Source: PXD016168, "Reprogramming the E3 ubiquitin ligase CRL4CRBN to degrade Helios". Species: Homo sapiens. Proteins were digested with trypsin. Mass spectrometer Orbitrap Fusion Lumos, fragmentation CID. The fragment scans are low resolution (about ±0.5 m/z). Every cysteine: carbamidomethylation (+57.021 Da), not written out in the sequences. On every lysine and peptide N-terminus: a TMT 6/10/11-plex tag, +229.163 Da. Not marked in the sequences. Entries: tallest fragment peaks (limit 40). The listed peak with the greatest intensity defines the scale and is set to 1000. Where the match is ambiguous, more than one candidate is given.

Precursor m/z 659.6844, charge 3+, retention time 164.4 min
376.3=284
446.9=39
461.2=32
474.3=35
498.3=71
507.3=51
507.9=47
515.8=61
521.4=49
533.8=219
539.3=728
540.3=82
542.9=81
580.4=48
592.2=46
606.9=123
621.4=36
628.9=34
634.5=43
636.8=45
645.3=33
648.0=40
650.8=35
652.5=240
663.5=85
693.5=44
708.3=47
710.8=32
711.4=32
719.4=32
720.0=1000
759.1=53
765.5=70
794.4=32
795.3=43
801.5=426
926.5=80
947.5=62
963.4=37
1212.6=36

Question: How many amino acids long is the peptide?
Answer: Peptide length = 13 residues.

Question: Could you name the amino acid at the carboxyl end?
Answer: Lysine, i.e. K.

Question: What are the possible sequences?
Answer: EDFSSMSAQLLYK
Confidence: almost certain
Close rivals: -

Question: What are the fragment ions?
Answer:
  376.3 y(1)
  498.3 b(7)-H2O(2+)
  507.3 b(7)(2+)
  521.4 y(2)-H2O
  533.8 b(8)-H2O(2+)
  539.3 y(2)
  540.3 y(2) iso1
  542.9 b(8)(2+)
  606.9 b(9)(2+)
  621.4 b(3)
  634.5 y(3)-H2O
  652.5 y(3)
  663.5 b(10)(2+)
  708.3 b(4)
  720.0 b(11)(2+)
  765.5 y(4)
  795.3 b(5)
  801.5 b(12)(2+)
  926.5 b(6)
  1212.6 b(9)

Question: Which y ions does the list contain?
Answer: y1, y2, y3 and y4.

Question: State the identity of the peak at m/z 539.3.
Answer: What appears at m/z 539.3 is y(2), namely the last 2 residues (YK), charge 1+.

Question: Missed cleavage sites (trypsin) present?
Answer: There are none.

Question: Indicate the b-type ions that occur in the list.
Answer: b3, b4, b5, b6, b7, b8, b9, b10, b11 and b12.